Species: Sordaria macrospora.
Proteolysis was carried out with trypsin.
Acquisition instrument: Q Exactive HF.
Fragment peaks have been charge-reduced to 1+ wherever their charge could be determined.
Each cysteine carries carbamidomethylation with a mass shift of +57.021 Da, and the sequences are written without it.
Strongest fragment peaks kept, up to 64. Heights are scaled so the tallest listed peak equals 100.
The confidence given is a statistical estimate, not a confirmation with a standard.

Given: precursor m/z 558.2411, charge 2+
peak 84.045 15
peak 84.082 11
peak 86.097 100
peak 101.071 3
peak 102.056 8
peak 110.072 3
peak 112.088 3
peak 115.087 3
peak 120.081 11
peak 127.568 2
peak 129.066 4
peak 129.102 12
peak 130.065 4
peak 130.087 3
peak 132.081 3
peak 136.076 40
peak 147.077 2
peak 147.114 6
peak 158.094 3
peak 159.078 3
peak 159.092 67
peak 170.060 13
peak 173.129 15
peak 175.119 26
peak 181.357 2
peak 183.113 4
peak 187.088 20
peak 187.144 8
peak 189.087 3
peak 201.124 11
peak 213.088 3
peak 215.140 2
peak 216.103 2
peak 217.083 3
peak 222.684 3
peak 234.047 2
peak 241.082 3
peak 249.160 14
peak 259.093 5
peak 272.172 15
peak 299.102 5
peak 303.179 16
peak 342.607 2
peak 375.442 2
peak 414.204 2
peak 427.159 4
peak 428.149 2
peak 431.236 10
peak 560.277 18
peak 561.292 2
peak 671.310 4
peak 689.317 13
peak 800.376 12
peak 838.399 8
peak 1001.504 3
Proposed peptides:
1. [Gln->pyro-Glu]-QEWEEQGAR - 99%
Mods: cyclisation to pyroglutamate on the N-terminus | Formula: C47H66N14O18 | Calculated monoisotopic mass: 1114.4680 Da | Error: -0.3 ppm | Bonds covered: 6 of 8 | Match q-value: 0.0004 | From protein: Actin-related protein 2 (SMACR_06923, A0A8S8ZVW7) | Precursor neutral mass: 1114.468 Da | Order not fixed by the main ion series: Q1-E2, G7-A8
Ion assignments: 159.092 (Imm-W) | 175.119 (y1) | 560.277 (y5) | 303.179 (y3) | 84.045 (a1) | 689.317 (y6) | 431.236 (y4) | 102.056 (Imm-E) | 671.310 (y6-H2O) | 427.159 (b3) | 241.082 (b2) | 213.088 (a2) | 112.088 (Imm-R-NH3) | 158.094 (y1-NH3) | 101.071 (Imm-Q) | 414.204 (y4-NH3)